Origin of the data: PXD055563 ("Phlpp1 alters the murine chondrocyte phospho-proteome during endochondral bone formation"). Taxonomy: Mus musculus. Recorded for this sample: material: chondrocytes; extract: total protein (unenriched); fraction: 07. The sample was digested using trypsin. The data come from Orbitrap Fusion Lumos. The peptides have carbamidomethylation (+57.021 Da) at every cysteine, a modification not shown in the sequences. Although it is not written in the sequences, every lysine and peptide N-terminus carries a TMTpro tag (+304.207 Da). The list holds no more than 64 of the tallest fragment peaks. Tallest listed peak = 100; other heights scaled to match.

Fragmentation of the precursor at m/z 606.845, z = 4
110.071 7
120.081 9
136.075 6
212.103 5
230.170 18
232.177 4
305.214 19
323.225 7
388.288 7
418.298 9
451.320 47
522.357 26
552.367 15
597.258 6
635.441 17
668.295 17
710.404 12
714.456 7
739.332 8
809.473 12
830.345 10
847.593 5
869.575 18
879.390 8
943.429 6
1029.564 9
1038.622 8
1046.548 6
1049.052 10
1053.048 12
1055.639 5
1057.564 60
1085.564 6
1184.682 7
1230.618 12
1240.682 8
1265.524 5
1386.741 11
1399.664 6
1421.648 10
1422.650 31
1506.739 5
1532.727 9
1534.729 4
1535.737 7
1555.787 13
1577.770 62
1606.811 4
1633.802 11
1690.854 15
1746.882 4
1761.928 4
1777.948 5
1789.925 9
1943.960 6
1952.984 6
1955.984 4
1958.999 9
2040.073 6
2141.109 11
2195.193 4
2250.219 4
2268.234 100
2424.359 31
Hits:
1) WKDSDEADLVLAK + a sodium ion in place of a proton (+21.982 Da) (site open) (prob. 90%)
Neutral mass: 2423.351 Da
Annotated peaks: [(305.214, "tag ion"), (451.320, "y1"), (522.357, "y2"), (635.441, "y3"), (847.593, "y5"), (1038.622, "b3"), (1055.639, "y7"), (1184.682, "y8"), (1240.682, "b5"), (1386.741, "y10"), (1577.770, "b8"), (1690.854, "b9"), (1761.928, "a10"), (1789.925, "b10"), (2424.359, "prec")]